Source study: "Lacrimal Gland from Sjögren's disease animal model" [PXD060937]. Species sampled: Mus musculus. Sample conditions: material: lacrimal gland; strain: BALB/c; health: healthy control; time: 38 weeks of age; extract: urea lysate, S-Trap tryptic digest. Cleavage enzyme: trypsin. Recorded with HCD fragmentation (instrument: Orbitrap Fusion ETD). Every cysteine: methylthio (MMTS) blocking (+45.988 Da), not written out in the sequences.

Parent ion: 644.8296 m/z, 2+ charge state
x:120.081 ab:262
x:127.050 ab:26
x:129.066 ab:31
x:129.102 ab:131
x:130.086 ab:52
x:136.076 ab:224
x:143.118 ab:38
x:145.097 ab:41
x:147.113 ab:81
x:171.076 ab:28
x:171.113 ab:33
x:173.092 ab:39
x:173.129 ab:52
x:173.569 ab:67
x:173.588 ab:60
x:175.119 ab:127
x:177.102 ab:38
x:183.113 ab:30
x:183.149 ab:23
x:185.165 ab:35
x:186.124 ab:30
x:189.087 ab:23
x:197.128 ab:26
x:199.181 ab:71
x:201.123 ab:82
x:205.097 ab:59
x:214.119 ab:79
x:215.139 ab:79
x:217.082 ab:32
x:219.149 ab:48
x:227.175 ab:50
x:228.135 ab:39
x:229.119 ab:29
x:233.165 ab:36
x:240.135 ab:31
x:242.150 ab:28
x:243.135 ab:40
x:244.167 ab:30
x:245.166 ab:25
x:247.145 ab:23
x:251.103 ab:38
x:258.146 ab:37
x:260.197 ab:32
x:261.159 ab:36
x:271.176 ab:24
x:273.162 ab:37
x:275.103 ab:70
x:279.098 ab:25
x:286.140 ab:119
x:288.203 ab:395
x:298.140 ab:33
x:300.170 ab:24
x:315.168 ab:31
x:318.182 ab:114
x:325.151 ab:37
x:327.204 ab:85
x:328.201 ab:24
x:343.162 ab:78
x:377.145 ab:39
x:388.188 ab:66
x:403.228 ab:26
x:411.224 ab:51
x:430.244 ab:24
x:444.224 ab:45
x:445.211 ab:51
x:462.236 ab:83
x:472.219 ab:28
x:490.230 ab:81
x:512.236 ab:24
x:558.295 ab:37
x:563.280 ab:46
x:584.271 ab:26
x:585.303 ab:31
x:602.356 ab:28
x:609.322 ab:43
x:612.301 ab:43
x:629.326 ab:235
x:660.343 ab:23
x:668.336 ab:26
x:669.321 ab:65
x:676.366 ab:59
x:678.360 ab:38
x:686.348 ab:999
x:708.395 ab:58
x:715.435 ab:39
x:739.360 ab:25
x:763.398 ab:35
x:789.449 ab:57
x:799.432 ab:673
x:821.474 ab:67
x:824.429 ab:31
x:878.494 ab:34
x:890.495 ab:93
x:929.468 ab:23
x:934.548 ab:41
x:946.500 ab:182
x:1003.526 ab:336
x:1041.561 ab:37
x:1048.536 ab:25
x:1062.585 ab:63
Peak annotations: y1 = 175.119; y2 = 288.203; y3 = 403.228; y5 = 629.326; y6 = 686.348; y7 = 799.432; y8 = 946.500; y9 = 1003.526; b3 = 286.140; b4 = 343.162; b5 = 490.230; y2-NH3 = 271.176; y5-NH3 = 612.301; y6-H2O = 668.336; y6-NH3 = 669.321; y8-NH3 = 929.468; b4-H2O = 325.151; b5-H2O = 472.219; b6-H2O = 585.303; a3 = 258.146; a4 = 315.168; a5 = 462.236; int. LG-CO = 143.118; int. LG = 171.113; int. GF-CO = 177.102; int. DL-CO = 201.123; int. GF = 205.097; int. DL = 229.119; int. FL-CO = 233.165; int. FL = 261.159; int. LGF = 318.182; immonium F = 120.081
What it could be: {"GDLGFLGPEDLR": 0.99}
Modified residues: none
Monoisotopic mass: 1287.6459 Da
Precursor error: -1.0 ppm
Bonds covered: 8 of 11
Neutral mass: 1287.645 Da
Termini: one end was not made by the enzyme
Residues the ladder does not order: G1-L3, P8-E9